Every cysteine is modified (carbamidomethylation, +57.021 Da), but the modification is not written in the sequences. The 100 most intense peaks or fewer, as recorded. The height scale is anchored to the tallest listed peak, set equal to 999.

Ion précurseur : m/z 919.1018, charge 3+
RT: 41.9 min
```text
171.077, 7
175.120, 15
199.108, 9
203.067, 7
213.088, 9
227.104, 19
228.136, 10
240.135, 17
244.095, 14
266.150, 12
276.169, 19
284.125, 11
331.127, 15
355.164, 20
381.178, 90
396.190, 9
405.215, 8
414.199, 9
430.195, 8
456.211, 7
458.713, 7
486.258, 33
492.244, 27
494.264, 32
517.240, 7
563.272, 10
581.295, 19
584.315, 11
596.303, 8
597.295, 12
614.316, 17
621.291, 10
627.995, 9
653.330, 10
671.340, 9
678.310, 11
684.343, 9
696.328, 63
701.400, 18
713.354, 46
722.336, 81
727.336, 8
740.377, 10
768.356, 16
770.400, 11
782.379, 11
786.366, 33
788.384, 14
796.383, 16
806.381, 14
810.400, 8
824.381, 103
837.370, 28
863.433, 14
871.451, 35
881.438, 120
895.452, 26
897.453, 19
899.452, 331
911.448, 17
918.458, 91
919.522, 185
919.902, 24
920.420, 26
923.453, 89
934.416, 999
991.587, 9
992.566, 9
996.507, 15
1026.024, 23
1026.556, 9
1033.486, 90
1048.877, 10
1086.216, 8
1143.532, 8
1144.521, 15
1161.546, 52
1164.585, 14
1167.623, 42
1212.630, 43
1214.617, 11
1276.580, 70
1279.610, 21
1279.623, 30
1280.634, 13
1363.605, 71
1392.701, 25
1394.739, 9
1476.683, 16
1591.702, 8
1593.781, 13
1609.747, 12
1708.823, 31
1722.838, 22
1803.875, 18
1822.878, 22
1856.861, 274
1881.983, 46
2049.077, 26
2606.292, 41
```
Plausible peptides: {"EGVQKEDIPPADLSDQVPDTESETR": 0.99}
Mods: none | Matched intensity: 66% | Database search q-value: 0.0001 | From protein: Complement C3 (C3, P01024)
Assigned peaks: 175.120 is y1, 203.067 is internal SD, 213.088 is internal PD, 228.136 is internal VQ, 244.095 is internal DQ, 266.150 is internal PPA, 276.169 is y2, 284.125 is internal PAD, 331.127 is internal SDQ, 381.178 is internal PPAD, 396.190 is b4-H2O, 405.215 is y3, 414.199 is b4, 430.195 is internal SDQV, 458.713 is y8-H2O²⁺, 486.258 is internal KEDI, 492.244 is y4, 494.264 is internal PPADL, 517.240 is y9²⁺, 581.295 is internal PPADLS, 621.291 is y5, 653.330 is b6-H2O, 671.340 is b6, 722.336 is y6, 740.377 is b14²⁺, 768.356 is b7-H2O, 786.366 is b7, 837.370 is y7, 881.438 is b8-H2O, 899.452 is b8, 911.448 is b17²⁺, 934.416 is y8, 996.507 is b9, 1033.486 is y9, 1143.532 is y10-H2O, 1144.521 is y10-NH3, 1161.546 is y10, 1164.585 is b11, 1276.580 is y11, 1279.610 is b12, 1363.605 is y12, 1392.701 is b13, 1476.683 is y13, 1591.702 is y14, 1722.838 is b16, 1803.875 is b17-H2O, 1856.861 is y17

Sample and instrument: Organism of origin: Homo sapiens. Conditions of this sample: material: laser-microdissected glomeruli (FFPE kidney biopsy); clinical group: dense deposit disease. Digest: trypsin.